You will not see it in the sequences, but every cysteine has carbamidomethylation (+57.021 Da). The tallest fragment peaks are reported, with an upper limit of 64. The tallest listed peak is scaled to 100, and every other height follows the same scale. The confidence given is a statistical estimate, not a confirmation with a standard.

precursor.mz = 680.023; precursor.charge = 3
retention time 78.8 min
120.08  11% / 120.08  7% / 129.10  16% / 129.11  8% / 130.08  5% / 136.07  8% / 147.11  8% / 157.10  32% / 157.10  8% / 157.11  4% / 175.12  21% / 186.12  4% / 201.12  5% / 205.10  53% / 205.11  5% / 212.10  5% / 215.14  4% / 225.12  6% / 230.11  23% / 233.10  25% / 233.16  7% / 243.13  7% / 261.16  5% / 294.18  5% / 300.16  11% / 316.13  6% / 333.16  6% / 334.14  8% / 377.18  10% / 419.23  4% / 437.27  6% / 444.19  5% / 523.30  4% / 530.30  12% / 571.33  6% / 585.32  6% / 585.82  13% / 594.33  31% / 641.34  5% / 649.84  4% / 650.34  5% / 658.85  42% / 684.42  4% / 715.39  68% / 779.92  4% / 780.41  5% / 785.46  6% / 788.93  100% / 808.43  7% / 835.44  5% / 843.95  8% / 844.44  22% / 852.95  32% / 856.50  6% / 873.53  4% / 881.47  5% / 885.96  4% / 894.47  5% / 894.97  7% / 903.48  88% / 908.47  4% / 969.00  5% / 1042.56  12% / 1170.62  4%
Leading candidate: TMTQFLEQGEATLSVARR - 0.99
Mods: none | Calculated mass: 2037.0313 Da | Matched intensity: 81% | Order not shown by the fragments: G9-E10, A11-R17
Ions assigned: 120.08 is imm F; 175.12 is y1; 201.12 is internal-LS; 205.10 is a2; 212.10 is internal-TQ-H2O; 215.14 is internal-TL; 225.12 is internal-LE-H2O; 230.11 is internal-TQ; 233.10 is b2; 233.16 is internal-FL-CO; 243.13 is internal-LE; 261.16 is internal-FL; 316.13 is b3-H2O; 334.14 is b3; 377.18 is internal-TQF; 437.27 is y8++; 444.19 is b4-H2O; 530.30 is y10++; 571.33 is y5-NH3; 585.32 is y11-H2O++; 585.82 is y11-NH3++; 594.33 is y11++; 649.84 is y12-H2O++; 650.34 is y12-H2O++ 13C; 658.85 is y12++; 684.42 is y6-NH3; 715.39 is y13++; 779.92 is y14-H2O++; 780.41 is y14-NH3++; 785.46 is y7-NH3; 788.93 is y14++; 843.95 is y15-H2O++; 844.44 is y15-NH3++; 852.95 is y15++; 856.50 is y8-NH3; 873.53 is y8; 894.47 is y16-H2O++; 894.97 is y16-NH3++; 903.48 is y16++; 969.00 is y17++; 1042.56 is y10-NH3; 1170.62 is y11-NH3

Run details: The sample material stems from Homo sapiens. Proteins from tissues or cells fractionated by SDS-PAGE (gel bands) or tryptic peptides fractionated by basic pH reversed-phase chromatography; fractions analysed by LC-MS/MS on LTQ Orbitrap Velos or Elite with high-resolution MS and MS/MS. The protease used was trypsin. Tandem mass spectra were obtained by HCD.